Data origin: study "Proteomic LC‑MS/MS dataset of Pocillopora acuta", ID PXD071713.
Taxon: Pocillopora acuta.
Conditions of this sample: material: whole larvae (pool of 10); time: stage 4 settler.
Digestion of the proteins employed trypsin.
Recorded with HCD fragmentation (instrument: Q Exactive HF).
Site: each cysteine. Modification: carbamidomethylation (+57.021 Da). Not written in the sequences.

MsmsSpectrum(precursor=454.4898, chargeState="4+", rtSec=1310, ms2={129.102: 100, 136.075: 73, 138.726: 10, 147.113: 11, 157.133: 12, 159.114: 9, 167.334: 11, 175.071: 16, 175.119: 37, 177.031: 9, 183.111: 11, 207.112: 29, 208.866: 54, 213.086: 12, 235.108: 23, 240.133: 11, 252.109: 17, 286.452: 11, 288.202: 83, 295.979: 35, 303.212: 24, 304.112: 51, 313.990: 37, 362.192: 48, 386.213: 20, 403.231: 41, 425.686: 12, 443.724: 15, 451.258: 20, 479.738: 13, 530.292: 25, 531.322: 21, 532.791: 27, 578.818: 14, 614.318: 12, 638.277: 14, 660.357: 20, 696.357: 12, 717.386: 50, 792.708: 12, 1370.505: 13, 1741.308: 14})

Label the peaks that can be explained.
288.202,y2
136.075,Imm-Y
717.386,y6
362.192,b3-H2O
403.231,y3
175.119,y1
207.112,internal-YA-CO
532.791,y9(2+)
235.108,internal-YA
531.322,y4
451.258,y8(2+)
660.357,y5
252.109,b2

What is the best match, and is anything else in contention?
HNKEEIYAIGEKDLR
Confidence: 99%

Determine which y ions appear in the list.
y1, y2, y3, y4, y5, y6, y8 and y9.

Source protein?
GST C-terminal domain-containing protein (pdam_00007188, A0A3M6USA9, Pocillopora damicornis), residues 212 to 226 (shared; other genes: 1).

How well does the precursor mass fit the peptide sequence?
We calculate m/z 454.4903, so the error is -1.2 ppm.

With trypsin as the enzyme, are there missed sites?
2 skipped, after K3 and K12.